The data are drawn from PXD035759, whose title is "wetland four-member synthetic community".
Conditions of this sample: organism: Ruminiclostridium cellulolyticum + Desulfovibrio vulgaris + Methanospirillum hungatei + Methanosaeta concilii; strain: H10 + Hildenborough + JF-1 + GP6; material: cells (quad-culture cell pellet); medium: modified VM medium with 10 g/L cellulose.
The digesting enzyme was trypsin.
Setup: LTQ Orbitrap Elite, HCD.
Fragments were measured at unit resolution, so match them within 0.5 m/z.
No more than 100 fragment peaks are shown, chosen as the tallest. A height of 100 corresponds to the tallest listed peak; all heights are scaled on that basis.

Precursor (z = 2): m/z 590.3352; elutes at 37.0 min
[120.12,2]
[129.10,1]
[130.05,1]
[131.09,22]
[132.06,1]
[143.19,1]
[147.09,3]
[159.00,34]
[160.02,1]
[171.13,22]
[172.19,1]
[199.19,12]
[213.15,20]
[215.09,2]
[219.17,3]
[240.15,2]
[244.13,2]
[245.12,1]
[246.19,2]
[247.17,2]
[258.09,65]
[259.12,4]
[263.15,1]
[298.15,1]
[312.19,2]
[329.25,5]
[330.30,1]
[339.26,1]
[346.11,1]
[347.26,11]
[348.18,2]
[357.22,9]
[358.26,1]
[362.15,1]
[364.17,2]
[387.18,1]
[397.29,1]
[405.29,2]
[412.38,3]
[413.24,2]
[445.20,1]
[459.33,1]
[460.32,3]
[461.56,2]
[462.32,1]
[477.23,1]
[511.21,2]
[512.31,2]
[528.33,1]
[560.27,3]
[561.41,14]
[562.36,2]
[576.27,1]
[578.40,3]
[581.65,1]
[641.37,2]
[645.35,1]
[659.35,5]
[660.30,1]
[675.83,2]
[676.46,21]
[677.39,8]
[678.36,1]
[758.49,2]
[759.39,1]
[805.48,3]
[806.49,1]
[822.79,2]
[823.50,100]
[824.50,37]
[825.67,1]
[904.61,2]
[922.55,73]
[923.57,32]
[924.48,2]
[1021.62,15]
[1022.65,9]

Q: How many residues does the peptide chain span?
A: Length: 11 residues.

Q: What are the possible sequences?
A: SAVVFDTLTVK
ID confidence: 0.99

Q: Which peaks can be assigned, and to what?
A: y7 = 823.50; y8 = 922.55; b3 = 258.09; y7+i = 824.50; b2 = 159.00; y8+i = 923.57; a2 = 131.09; y6 = 676.46; y9 = 1021.62; y5 = 561.41; y3 = 347.26; y9+i = 1022.65; b4 = 357.22; y6+i = 677.39; y6-NH3 = 659.35; y1 = 147.09; y7^2 = 412.38; y4 = 460.32; y8-H2O = 904.61; y2 = 246.19; y5+i = 562.36; immonium F = 120.12; y6-NH3+i = 660.30; b4+i = 358.26

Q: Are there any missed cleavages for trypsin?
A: The peptide contains none.

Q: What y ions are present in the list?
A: y1, y2, y3, y4, y5, y6, y7, y8 and y9.

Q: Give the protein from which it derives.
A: SLH domain-containing protein (Ccel_3398, B8I1Q1, Ruminiclostridium cellulolyticum), residues 183 to 193.

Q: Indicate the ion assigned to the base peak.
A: The annotation at m/z 823.50 is y7, which stands for the last 7 residues (FDTLTVK), charge 1+.